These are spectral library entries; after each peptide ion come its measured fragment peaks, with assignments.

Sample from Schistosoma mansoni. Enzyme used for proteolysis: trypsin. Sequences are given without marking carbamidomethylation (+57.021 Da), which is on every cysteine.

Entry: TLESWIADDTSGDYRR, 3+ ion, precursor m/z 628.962
187.144 -> 100 a2
1670.748 -> 26 y14
215.139 -> 25 b2
854.413 -> 24 y7
1541.704 -> 23 y13
969.441 -> 20 y8
159.092 -> 20 W immonium
494.285 -> 17 y3
1138.479 -> 16 y10-NH3
175.119 -> 15 y1
1268.588 -> 14 y11
274.119 -> 12 int SW
1155.500 -> 11 y10
385.151 -> 10 int ESW-H2O
1652.721 -> 8 y14-H2O
1454.667 -> 8 y12
1067.440 -> 7 y9-NH3
1582.270 -> 7
285.228 -> 6
837.388 -> 6 y7-NH3
403.162 -> 5 int ESW
246.124 -> 5 int SW-CO
187.087 -> 4
272.176 -> 4
981.390 -> 4
198.777 -> 4
649.305 -> 4 y5-NH3
142.123 -> 3
901.507 -> 3
136.076 -> 3 Y immonium
130.066 -> 3
338.183 -> 3
952.417 -> 3 y8-NH3
1095.463 -> 3
1137.487 -> 3 y10-H2O
1582.511 -> 3
367.141 -> 3
578.758 -> 3
132.081 -> 3
477.258 -> 3 y3-NH3
255.150 -> 3
344.182 -> 3 b3
1014.590 -> 2
243.135 -> 2 int LE
199.071 -> 2 int ES-H2O
147.112 -> 2
434.252 -> 2
395.571 -> 2
1113.487 -> 2
680.302 -> 2
395.600 -> 2
498.232 -> 1
247.646 -> 1 y3++
217.082 -> 1 int ES
1497.627 -> 1
197.129 -> 1 b2-H2O
243.110 -> 1
413.201 -> 1 b4-H2O
169.134 -> 1
204.135 -> 1
542.739 -> 1 y9++
830.471 -> 1
173.128 -> 1
819.378 -> 1
1203.545 -> 1
189.087 -> 1 int TS
662.226 -> 1
488.250 -> 1
736.339 -> 1 y6-NH3
171.077 -> 1 int TS-H2O
1082.057 -> 1
Probability correct: 99%

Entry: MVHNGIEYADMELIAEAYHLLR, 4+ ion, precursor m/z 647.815
972.525 -> 100 y8
782.351 -> 39
1085.612 -> 33 y9
901.488 -> 31 y7
772.444 -> 24 y6
288.203 -> 21 y2
215.139 -> 19 int IE-CO
199.181 -> 15 int LI-CO
243.133 -> 14 int IE
661.315 -> 13
701.410 -> 12 y5
261.089 -> 11 int ME
183.149 -> 11
538.344 -> 11 y4
219.080 -> 10 int DM-CO
552.241 -> 10
653.307 -> 10
376.117 -> 10 int DME
961.584 -> 9
368.173 -> 9 b3
1198.683 -> 9 y10
247.074 -> 8 int DM
945.414 -> 8
734.457 -> 8
781.371 -> 8 b7
201.123 -> 7
284.124 -> 7
685.327 -> 6
1131.467 -> 5
1652.199 -> 5
2151.699 -> 5
992.537 -> 5
401.289 -> 5 y3
227.175 -> 5 int LI
740.429 -> 4
2402.064 -> 4
213.087 -> 4
798.416 -> 4
625.315 -> 4
1074.662 -> 4
621.371 -> 4
449.234 -> 4
754.362 -> 4
207.113 -> 4 int YA-CO
251.150 -> 3 int HL
806.456 -> 3
613.355 -> 3
487.264 -> 3
1061.304 -> 3
310.115 -> 3
183.112 -> 3
310.175 -> 3
934.446 -> 3
572.246 -> 3
403.232 -> 2
211.144 -> 2
185.092 -> 2
201.087 -> 2 int AE
298.210 -> 2 int LIA
541.240 -> 2
235.107 -> 2 int YA
372.165 -> 2 int AYH
304.159 -> 2
227.103 -> 2
242.150 -> 2
499.970 -> 2
233.096 -> 2 b4-NH3++
377.198 -> 2
313.158 -> 2
345.664 -> 2
299.016 -> 2
185.129 -> 2 int IA
342.130 -> 2
442.244 -> 2 y7-H2O++
252.108 -> 2 int HN
245.077 -> 2
219.113 -> 2
264.869 -> 2
260.199 -> 2
450.231 -> 2
228.134 -> 2
202.214 -> 1
183.076 -> 1 int AE-H2O
183.042 -> 1
Probability correct: 90%